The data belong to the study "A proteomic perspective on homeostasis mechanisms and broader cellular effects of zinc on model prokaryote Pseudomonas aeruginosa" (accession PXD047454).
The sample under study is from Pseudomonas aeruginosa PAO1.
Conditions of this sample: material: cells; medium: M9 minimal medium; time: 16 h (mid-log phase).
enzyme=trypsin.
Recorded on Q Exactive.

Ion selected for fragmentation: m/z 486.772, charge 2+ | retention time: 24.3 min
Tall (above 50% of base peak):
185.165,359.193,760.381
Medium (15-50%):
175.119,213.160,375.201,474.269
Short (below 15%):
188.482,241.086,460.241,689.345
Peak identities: 359.193 [y3]; 460.241 [y4]; 689.345 [y7]; 760.381 [y8]; 213.160 [b2]; 185.165 [a2]
Candidates, best first:
* VIAAASTPDK, 0.90
Modifications: none
Share of listed intensity explained: 77%
Measured neutral mass: 971.529 Da
Stretches of unproven order: V1-I2, A4-S6, P8-K10